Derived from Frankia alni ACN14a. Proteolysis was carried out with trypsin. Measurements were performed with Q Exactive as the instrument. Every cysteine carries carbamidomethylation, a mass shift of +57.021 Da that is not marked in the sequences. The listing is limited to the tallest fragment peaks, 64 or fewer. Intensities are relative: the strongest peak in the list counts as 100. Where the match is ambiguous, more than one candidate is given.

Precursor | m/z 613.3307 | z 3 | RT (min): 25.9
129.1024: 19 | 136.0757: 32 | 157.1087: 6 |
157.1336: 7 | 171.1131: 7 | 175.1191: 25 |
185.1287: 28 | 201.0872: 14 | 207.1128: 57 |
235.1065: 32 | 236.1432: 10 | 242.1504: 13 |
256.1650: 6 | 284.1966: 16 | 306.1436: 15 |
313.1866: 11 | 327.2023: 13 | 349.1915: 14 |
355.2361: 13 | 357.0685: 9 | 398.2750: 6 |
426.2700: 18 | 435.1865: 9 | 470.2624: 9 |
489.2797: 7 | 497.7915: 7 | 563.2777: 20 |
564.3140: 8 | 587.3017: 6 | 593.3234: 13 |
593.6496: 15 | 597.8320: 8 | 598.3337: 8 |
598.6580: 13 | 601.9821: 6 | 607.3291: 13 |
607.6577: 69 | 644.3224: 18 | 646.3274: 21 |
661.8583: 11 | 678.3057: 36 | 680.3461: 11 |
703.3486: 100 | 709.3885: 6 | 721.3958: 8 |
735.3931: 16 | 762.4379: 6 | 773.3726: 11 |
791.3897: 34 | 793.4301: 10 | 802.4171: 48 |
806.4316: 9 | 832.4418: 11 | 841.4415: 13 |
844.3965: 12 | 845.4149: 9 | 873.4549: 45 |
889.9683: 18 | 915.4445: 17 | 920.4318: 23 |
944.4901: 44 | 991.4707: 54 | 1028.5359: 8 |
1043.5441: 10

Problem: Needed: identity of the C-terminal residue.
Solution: Arginine, symbol R.

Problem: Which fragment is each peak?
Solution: 175.1191 y1; 587.3017 y5; 644.3224 y6; 773.3726 y7; 844.3965 y8; 915.4445 y9; 1028.5359 y10; 841.4415 y16 2+; 236.1432 b4 2+; 349.1915 b6 2+; 497.7915 b9 2+; 597.8320 b11 2+; 661.8583 b13 2+; 735.3931 b14 2+; 832.4418 b16 2+; 157.1087 y1-H2O; 680.3461 b6-NH3; 793.4301 b7-NH3; 489.2797 b9-NH3 2+; 607.3291 p-H2O 3+; 607.6577 p-NH3 3+; 256.1650 int(IAA); 598.3337 b11 2+ 13C

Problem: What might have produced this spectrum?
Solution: RTGRPEIIAAEGAFHGR
Confidence: near certain

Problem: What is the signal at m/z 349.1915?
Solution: The ion at m/z 349.1915 is b6 2+, corresponding to the first 6 residues (RTGRPE), charge 2+.

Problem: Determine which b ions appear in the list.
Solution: b4, b6, b9, b11, b13, b14 and b16.